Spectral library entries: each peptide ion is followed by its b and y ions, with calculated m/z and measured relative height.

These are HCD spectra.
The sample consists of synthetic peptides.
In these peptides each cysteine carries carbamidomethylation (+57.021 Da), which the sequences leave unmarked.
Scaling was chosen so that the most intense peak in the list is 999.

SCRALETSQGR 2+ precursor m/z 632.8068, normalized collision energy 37
175.119 | 405 [y1]
232.140 | 125 [y2]
248.070 | 352 [b2]
360.199 | 49 [y3]
404.171 | 336 [b3]
409.695 | 55 [b7 2+]
447.231 | 165 [y4]
475.208 | 42 [b4]
509.275 | 210 [y9 2+]
548.279 | 697 [y5]
588.292 | 168 [b5]
589.291 | 128 [y10 2+]
677.321 | 619 [y6]
717.335 | 539 [b6]
790.405 | 647 [y7]
818.383 | 146 [b7]
861.442 | 999 [y8]
905.415 | 215 [b8]
1033.473 | 170 [b9]
1090.495 | 208 [b10]

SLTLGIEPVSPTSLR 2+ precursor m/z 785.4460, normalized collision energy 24
175.119 | 15 [y1]
201.123 | 52 [b2]
288.203 | 5 [y2]
302.171 | 171 [b3]
375.235 | 10 [y3]
415.255 | 42 [b4]
428.748 | 23 [y8 2+]
472.277 | 141 [b5]
476.283 | 2 [y4]
493.269 | 14 [y9 2+]
549.811 | 5 [y10 2+]
573.336 | 97 [y5]
578.322 | 9 [y11 2+]
585.361 | 136 [b6]
634.864 | 103 [y12 2+]
660.367 | 112 [y6]
685.388 | 89 [y13 2+]
714.403 | 136 [b7]
741.930 | 2 [y14 2+]
759.436 | 22 [y7]
811.456 | 5 [b8]
856.489 | 999 [y8]
910.524 | 18 [b9]
985.531 | 639 [y9]
997.556 | 13 [b10]
1098.615 | 143 [y10]
1155.637 | 371 [y11]
1195.657 | 2 [b12]
1268.721 | 43 [y12]
1282.689 | 3 [b13]
1369.769 | 16 [y13]

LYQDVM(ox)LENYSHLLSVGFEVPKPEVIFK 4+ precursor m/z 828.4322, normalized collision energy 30
147.113 | 353 [y1]
204.136 | 61 [y3 2+]
277.155 | 621 [b2]
294.181 | 442 [y2]
405.213 | 275 [b3]
407.265 | 63 [y3]
479.292 | 406 [y8 2+]
506.334 | 62 [y4]
520.240 | 297 [b4]
528.826 | 218 [y9 2+]
619.309 | 106 [b5]
647.040 | 63 [y17 3+]
666.882 | 104 [y11 2+]
676.051 | 81 [y18 3+]
695.392 | 163 [y12 2+]
732.429 | 285 [y6]
744.927 | 104 [y13 2+]
768.419 | 208 [y20 3+]
788.443 | 329 [y14 2+]
811.434 | 381 [y21 3+]
844.985 | 247 [y15 2+]
849.128 | 341 [y22 3+]
898.140 | 465 [y23 3+]
901.527 | 115 [y16 2+]
931.163 | 348 [y24 3+]
957.577 | 999 [y8]
969.505 | 729 [y25 3+]
1006.516 | 540 [b26 3+]
1012.191 | 378 [y26 3+]
1013.572 | 230 [y18 2+]
1055.539 | 168 [b27 3+]
1066.546 | 148 [y27 3+]
1152.125 | 198 [y20 2+]
1216.647 | 141 [y21 2+]
1273.189 | 120 [y22 2+]
1389.778 | 159 [y12]

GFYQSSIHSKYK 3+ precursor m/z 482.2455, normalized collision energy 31
147.113 | 124 [y1]
205.097 | 259 [b2]
310.176 | 195 [y2]
331.685 | 63 [y5 2+]
368.160 | 35 [b3]
388.227 | 32 [y6 2+]
431.743 | 66 [y7 2+]
438.271 | 58 [y3]
475.259 | 451 [y8 2+]
525.303 | 256 [y4]
539.288 | 296 [y9 2+]
620.820 | 999 [y10 2+]
662.362 | 263 [y5]
775.446 | 61 [y6]
862.478 | 137 [y7]
949.510 | 594 [y8]

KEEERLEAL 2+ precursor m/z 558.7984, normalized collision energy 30
132.102 | 149 [y1]
203.139 | 178 [y2]
258.145 | 63 [b2]
332.182 | 15 [y3]
336.669 | 13 [b5 2+]
387.187 | 58 [b3]
393.211 | 32 [b6 2+]
457.733 | 433 [b7 2+]
493.251 | 595 [b8 2+]
516.230 | 23 [b4]
601.367 | 85 [y5]
672.331 | 40 [b5]
730.409 | 191 [y6]
785.415 | 34 [b6]
859.452 | 699 [y7]
914.458 | 101 [b7]
985.495 | 59 [b8]
988.495 | 999 [y8]